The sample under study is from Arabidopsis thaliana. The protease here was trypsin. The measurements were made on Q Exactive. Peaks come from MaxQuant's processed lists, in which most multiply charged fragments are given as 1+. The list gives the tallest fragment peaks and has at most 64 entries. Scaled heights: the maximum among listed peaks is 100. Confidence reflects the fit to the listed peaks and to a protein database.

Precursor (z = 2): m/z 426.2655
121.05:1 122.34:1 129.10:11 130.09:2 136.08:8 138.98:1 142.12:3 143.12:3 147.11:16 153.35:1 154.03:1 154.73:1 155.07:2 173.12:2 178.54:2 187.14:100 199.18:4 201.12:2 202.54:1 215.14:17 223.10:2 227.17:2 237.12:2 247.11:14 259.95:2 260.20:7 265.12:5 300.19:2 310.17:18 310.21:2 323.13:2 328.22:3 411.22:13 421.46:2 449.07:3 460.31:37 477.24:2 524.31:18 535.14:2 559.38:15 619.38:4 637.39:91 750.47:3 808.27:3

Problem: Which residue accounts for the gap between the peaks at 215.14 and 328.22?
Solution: The step is 113.08; leucine or isoleucine (L/I) has residue mass 113.08 and matches it.

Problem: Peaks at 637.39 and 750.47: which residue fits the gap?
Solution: The step is 113.08; leucine or isoleucine (L/I) has residue mass 113.08 and matches it.

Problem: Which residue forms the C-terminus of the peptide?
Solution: K, lysine.

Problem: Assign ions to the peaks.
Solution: 187.14 = a2; 637.39 = y5; 310.17 = y2; 524.31 = y4; 215.14 = b2; 147.11 = y1; 247.11 = int(TY-H2O); 411.22 = y3; 129.10 = y1-H2O; 136.08 = immonium Y; 265.12 = int(TY); 619.38 = y5-H2O; 199.18 = int(IL-CO); 750.47 = y6; 328.22 = b3; 130.09 = y1-NH3; 237.12 = int(TY-CO); 310.21 = b3-H2O; 227.17 = int(IL)

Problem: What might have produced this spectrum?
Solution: TILLTYK
Probability correct: 99%

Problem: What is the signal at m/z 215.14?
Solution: mz=215.14; ion=b2; description=the first 2 residues (TI), charge 1+

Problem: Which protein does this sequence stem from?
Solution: Eukaryotic translation initiation factor 3 subunit L (Q8H152), residues 446 to 452 (not unique: other genes encoding it, 4).

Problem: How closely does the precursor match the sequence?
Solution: m/z calculated: 426.2655. Resulting error: 0.0 ppm.